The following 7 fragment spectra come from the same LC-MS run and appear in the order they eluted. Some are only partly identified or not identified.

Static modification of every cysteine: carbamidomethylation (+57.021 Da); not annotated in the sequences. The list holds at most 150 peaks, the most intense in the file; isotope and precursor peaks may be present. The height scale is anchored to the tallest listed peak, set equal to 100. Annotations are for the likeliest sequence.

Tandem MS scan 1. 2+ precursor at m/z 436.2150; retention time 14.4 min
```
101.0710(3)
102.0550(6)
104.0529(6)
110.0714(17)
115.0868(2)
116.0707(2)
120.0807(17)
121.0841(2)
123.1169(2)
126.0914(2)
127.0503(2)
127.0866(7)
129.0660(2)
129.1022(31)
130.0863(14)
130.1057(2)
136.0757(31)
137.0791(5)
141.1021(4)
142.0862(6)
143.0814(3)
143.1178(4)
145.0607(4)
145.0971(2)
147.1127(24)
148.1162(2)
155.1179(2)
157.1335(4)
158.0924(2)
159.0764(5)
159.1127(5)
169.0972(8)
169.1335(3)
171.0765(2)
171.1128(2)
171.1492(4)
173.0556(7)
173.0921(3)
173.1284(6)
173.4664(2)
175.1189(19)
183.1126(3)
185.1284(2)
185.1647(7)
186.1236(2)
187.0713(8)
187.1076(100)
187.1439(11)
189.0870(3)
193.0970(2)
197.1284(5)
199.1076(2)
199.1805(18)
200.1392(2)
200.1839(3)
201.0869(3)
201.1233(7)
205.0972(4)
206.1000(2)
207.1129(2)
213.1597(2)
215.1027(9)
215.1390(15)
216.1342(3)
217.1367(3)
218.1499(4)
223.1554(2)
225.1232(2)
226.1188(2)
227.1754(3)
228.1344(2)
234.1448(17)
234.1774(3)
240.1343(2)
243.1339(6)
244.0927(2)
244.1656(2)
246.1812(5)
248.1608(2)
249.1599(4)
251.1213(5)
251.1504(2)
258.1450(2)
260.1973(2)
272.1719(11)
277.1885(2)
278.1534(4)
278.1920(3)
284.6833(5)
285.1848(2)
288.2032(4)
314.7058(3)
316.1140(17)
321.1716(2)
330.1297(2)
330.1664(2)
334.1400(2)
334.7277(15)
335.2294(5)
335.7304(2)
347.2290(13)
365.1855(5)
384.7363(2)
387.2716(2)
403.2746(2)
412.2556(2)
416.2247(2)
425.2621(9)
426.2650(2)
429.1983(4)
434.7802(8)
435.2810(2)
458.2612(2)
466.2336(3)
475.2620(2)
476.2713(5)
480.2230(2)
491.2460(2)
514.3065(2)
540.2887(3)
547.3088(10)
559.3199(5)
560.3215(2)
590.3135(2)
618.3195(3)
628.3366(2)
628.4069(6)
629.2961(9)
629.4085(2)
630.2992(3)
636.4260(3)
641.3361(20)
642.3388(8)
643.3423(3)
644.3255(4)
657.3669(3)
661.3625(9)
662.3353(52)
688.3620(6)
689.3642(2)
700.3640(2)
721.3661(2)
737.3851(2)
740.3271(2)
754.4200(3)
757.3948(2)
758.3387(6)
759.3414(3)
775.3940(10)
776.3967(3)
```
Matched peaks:
ion	m/z
y_1 +K	147.11
y_2 +M	278.15
y_3 +S	365.19
y_4 +T	466.23
y_5 +Y	629.30
y_6 +E	758.34
b_2 +IE	243.13
y_1-18	129.10
y_1-17	130.09
y_6-18	740.33
b_2-18	225.12
a_2	215.14
imm(E)	102.06
imm(M)	104.05
imm(Y)	136.08
y_1-18 isotope	130.11
imm(Y) isotope	137.08
y_1 isotope	148.12
y_5 isotope	630.30
y_6 isotope	759.34
Proposed peptide: IEYTSMK
Conf.: 0.90

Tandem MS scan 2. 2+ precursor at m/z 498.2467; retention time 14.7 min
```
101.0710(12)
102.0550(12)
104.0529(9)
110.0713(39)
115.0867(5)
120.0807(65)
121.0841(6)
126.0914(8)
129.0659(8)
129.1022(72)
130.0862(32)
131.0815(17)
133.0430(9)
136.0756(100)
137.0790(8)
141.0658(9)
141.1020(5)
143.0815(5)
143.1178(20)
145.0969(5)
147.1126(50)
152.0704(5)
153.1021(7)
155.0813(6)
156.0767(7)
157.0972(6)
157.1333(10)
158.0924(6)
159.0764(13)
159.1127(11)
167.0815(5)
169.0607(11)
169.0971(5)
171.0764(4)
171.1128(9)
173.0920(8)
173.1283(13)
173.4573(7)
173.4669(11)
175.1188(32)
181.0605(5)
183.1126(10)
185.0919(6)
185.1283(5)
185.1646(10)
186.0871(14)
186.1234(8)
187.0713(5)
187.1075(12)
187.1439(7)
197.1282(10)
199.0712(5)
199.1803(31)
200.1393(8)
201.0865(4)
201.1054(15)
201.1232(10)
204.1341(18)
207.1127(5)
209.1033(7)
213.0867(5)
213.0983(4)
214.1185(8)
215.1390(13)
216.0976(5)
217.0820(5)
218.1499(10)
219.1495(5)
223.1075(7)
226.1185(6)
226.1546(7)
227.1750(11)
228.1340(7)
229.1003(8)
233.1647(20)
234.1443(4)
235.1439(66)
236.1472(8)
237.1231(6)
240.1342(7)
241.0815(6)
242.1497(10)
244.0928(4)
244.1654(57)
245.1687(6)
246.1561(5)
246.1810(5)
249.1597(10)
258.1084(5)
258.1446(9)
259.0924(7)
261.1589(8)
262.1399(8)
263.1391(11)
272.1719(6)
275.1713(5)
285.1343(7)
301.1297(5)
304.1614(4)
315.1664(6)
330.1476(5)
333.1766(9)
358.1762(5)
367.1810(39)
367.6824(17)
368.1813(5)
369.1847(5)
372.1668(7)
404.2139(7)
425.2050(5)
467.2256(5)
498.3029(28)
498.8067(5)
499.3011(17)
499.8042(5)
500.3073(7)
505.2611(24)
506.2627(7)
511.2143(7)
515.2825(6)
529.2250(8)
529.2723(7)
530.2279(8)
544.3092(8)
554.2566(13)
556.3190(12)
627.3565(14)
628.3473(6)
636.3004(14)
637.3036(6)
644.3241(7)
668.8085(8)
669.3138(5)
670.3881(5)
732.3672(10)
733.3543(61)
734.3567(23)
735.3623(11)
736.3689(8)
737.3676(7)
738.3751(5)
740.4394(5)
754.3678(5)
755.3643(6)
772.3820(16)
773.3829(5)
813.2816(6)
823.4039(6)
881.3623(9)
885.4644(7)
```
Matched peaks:
ion	m/z
y_1 +K	147.11
y_2 +G	204.13
y_3 +E	333.18
y_4 +A	404.21
y_5 +T	505.26
y_6 +M	636.30
y_7 +P	733.35
y_7^2+	367.18
b_2 +VY	263.14
y_1-18	129.10
y_1-17	130.09
y_2-18	186.12
y_2-17	187.11
y_3-18	315.17
y_7-18^2+	358.18
a_2	235.14
internal AEG	258.11
internal PMT	330.15
internal PMTAE	530.23
imm(E)	102.06
imm(M)	104.05
imm(Y)	136.08
imm(Y) isotope	137.08
a_2 isotope	236.15
y_7^2+ isotope	367.68
y_7^2+ 2nd isotope	368.18
y_5 isotope	506.26
y_6 isotope	637.30
y_7 isotope	734.36
y_7 2nd isotope	735.36
y_7 3rd isotope	736.37
Proposed peptide: VYPMTAEGK
Conf.: 0.98

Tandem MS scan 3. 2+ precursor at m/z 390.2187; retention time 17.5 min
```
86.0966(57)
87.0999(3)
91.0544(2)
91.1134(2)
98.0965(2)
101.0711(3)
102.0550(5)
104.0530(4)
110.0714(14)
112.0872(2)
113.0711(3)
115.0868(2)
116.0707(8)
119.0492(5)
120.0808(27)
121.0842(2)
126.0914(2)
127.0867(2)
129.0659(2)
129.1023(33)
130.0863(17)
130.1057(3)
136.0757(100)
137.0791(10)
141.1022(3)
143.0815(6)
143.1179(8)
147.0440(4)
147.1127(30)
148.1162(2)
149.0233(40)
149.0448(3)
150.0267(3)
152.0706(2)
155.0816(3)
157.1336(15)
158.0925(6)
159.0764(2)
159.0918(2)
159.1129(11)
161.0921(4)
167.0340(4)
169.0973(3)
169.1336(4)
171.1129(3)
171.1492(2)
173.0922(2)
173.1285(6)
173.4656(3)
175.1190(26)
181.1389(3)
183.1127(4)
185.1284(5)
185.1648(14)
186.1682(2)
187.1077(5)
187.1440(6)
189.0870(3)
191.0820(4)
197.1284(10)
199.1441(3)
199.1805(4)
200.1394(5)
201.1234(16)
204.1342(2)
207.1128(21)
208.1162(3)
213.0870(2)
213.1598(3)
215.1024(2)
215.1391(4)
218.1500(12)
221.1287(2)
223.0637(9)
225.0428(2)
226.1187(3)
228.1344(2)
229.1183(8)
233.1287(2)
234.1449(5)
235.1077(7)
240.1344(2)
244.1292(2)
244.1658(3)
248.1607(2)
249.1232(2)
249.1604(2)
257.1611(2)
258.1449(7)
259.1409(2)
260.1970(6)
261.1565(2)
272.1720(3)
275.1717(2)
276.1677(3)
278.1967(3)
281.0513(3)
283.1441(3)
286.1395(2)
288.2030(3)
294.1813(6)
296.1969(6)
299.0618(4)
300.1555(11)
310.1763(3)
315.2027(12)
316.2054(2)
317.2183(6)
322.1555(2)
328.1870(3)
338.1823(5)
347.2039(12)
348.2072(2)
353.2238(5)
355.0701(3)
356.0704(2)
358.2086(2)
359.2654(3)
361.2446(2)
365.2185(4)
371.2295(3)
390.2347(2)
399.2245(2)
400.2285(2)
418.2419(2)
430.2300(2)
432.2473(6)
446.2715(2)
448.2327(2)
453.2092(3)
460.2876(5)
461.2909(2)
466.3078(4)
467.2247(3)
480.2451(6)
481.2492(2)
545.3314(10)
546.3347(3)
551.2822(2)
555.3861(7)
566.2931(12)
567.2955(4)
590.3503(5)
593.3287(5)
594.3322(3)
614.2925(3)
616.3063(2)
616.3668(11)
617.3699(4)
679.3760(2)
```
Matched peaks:
ion	m/z
y_1 +K	147.11
y_2 +A	218.15
y_3 +V	317.22
y_4 +D	432.25
y_5 +I	545.33
y_6 +A	616.37
b_2 +YA	235.11
y_1-18	129.10
y_1-17	130.09
y_2-18	200.14
y_2-17	201.12
a_2	207.11
internal DVA	286.14
internal AID	300.16
internal IDV	328.19
internal AIDV	399.22
imm(L/I)	86.10
imm(Y)	136.08
imm(L/I) isotope	87.10
y_1-18 isotope	130.11
imm(Y) isotope	137.08
y_1 isotope	148.12
a_2 isotope	208.12
y_5 isotope	546.33
y_6 isotope	617.37
Proposed peptide: YAIDVAK
Conf.: 0.90

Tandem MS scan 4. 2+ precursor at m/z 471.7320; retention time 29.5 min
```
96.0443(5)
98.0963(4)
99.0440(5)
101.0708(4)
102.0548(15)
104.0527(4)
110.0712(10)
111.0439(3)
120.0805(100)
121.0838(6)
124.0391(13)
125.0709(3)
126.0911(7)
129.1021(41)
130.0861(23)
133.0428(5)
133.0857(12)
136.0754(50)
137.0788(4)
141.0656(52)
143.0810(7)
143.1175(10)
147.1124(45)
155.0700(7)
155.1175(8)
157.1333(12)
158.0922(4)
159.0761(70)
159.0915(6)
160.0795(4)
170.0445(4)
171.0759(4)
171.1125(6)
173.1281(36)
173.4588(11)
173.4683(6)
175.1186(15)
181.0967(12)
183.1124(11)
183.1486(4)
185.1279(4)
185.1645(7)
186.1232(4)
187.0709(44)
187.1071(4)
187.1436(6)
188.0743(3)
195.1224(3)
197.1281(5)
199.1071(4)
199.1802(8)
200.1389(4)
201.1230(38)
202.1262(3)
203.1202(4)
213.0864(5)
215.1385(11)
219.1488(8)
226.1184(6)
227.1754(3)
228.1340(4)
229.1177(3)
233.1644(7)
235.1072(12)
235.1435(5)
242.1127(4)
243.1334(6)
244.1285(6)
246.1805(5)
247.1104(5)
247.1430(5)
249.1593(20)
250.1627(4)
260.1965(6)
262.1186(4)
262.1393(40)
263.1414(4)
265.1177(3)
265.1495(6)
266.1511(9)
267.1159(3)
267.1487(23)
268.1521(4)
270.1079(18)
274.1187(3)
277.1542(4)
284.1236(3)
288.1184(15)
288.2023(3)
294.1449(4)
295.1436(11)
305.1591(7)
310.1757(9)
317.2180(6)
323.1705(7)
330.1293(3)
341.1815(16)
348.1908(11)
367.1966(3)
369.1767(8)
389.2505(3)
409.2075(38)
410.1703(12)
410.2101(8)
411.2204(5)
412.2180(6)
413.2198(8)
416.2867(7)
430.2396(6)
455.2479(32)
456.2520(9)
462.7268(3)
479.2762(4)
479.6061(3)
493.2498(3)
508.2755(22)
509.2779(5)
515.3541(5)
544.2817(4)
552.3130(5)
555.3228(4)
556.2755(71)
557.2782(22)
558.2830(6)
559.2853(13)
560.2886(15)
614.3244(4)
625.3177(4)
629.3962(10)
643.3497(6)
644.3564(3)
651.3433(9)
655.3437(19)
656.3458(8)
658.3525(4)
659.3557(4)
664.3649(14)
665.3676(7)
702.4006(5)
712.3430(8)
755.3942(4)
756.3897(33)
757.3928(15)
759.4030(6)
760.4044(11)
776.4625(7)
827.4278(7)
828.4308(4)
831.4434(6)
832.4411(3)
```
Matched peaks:
ion	m/z
y_1 +K	147.11
y_2 +D	262.14
y_3 +F	409.21
y_4 +F	556.28
y_5 +V	655.34
y_6 +T	756.39
b_2 +GE	187.07
b_3 +T	288.12
y_1-18	129.10
y_1-17	130.09
y_2-18	244.13
b_3-18	270.11
b_4-18	369.18
a_2	159.08
parent-18^2+	462.73
internal TVF	348.19
internal FFD	410.17
imm(E)	102.05
imm(F)	120.08
imm(F) isotope	121.08
a_2 isotope	160.08
b_2 isotope	188.07
y_2 isotope	263.14
y_3 isotope	410.21
y_4 isotope	557.28
y_4 2nd isotope	558.28
y_5 isotope	656.35
y_6 isotope	757.39
Proposed peptide: GETVFFDK
Conf.: 0.95

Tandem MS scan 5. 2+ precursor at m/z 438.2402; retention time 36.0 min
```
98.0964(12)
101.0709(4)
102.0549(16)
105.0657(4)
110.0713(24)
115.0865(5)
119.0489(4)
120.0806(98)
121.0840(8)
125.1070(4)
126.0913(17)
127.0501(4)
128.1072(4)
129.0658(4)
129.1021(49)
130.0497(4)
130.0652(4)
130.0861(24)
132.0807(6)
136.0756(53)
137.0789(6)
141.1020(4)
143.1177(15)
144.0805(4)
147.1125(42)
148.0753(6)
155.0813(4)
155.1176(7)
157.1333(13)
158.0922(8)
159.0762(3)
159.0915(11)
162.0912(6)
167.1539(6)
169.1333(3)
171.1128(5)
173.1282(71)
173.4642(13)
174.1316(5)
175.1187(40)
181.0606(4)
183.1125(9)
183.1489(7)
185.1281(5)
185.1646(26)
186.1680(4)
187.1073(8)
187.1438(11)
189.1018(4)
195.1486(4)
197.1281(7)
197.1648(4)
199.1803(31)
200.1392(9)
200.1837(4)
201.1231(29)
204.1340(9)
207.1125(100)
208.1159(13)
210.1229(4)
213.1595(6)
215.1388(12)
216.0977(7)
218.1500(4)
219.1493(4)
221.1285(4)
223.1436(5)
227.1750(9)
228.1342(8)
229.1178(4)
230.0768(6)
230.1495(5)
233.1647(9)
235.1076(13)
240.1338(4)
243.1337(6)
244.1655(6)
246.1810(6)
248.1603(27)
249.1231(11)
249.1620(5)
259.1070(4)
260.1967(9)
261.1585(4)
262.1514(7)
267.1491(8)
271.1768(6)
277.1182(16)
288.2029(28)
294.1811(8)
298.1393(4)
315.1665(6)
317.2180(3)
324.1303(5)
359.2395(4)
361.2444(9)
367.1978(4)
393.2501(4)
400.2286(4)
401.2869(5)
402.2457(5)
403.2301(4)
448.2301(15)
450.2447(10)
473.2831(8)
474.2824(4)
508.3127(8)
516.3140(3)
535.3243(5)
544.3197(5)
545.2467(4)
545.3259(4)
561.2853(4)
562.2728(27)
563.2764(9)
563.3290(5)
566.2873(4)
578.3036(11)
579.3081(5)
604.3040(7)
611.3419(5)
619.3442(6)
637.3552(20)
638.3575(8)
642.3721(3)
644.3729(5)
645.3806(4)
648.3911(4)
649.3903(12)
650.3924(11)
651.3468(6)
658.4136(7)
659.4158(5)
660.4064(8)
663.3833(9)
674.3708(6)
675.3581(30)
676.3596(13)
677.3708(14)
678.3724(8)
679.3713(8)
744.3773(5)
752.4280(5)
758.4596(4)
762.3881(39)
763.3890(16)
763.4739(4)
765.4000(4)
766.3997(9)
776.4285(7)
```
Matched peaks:
ion	m/z
y_1 +R	175.12
y_2 +S	262.15
y_3 +W	448.23
y_4 +N	562.27
y_5 +L	675.36
y_6 +S	762.39
b_2 +LS	201.12
y_1-17	158.09
y_4-17	545.25
y_6-18	744.38
b_2-18	183.11
a_2	173.13
internal SLN	315.17
imm(W)	159.09
a_2 isotope	174.13
y_4 isotope	563.28
y_5 isotope	676.36
y_6 isotope	763.39
Proposed peptide: LSLNWSR
Conf.: 0.95

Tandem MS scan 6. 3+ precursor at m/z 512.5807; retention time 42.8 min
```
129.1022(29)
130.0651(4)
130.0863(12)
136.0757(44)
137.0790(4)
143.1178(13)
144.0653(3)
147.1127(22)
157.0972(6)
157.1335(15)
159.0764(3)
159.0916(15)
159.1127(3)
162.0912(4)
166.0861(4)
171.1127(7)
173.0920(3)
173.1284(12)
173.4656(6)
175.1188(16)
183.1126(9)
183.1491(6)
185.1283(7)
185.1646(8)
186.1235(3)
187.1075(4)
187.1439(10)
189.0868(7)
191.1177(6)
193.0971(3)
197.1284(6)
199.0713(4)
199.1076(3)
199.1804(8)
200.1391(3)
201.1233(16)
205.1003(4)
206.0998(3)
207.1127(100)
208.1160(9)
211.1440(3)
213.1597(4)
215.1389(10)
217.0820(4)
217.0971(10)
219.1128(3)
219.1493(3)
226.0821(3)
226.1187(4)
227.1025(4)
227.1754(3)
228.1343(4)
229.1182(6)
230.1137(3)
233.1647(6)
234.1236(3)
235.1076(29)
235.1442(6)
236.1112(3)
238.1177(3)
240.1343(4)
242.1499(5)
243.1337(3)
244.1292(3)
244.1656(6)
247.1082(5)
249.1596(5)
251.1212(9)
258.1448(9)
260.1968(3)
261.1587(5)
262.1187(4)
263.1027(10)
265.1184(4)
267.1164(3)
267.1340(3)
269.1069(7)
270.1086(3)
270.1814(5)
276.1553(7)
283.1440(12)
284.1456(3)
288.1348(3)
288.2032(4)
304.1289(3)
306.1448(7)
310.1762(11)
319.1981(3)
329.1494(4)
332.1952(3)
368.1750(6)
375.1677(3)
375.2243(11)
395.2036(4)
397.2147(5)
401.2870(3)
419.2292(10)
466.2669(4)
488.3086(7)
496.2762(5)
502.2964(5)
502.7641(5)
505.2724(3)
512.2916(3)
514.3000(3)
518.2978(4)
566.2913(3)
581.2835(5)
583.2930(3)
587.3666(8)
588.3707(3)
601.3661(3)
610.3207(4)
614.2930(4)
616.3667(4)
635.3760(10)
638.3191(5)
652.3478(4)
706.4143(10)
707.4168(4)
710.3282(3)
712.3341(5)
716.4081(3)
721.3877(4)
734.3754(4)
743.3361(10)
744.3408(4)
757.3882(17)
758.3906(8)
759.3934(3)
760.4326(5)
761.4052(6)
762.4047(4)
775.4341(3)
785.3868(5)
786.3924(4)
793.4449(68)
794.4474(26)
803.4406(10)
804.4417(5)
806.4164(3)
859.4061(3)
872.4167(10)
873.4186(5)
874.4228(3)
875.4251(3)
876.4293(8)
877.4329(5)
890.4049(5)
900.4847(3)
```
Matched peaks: none made
Proposed peptide: no peptide assigned

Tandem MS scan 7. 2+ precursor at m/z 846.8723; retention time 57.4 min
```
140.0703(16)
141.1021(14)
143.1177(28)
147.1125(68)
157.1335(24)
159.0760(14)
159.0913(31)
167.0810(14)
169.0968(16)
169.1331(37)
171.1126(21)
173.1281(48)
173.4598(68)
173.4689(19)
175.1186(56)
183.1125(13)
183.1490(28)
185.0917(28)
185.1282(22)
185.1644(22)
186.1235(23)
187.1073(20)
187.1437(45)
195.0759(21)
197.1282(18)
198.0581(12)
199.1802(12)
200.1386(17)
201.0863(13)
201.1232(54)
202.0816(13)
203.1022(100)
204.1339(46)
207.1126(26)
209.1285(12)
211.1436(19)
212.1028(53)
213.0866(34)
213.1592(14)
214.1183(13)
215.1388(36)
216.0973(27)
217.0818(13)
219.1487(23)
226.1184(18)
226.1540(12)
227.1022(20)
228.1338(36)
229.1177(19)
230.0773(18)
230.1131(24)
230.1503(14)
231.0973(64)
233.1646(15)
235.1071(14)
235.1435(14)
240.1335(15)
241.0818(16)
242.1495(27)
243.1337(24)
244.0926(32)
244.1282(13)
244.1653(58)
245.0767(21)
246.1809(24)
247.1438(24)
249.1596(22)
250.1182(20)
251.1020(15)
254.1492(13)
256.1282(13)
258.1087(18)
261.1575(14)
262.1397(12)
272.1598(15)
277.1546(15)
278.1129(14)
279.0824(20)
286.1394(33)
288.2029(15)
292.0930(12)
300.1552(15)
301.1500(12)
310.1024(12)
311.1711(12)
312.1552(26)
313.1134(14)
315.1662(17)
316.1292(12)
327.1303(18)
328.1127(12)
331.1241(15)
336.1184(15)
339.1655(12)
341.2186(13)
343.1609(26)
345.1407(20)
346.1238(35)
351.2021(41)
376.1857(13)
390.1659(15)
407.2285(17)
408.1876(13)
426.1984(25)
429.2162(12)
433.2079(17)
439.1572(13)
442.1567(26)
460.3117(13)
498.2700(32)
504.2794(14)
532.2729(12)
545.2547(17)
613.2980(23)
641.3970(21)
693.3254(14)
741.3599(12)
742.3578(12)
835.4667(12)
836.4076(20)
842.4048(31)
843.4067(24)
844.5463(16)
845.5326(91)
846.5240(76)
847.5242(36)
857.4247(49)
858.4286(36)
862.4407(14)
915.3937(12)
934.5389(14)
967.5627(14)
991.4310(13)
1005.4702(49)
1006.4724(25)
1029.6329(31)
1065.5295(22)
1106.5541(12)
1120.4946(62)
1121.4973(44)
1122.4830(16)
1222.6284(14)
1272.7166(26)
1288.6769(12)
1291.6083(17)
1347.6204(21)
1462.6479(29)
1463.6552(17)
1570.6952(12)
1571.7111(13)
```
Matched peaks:
ion	m/z
y_1 +K	147.11
y_2 +G	204.13
y_3 +F	351.20
y_4 +F	498.27
y_5 +D	613.30
y_6 +Q	741.36
y_13	1462.65
b_2 +TE	231.10
y_2-18	186.12
y_2-17	187.11
b_2-18	213.09
a_2	203.10
y_13 isotope	1463.66
Proposed peptide: TESGEVDYAQDFFGK
Conf.: 0.80

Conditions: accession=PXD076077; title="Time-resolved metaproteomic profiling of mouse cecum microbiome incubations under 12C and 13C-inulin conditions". Peptides were produced with trypsin as the protease. Mass spectrometer: Orbitrap Fusion. Fragmentation method: HCD.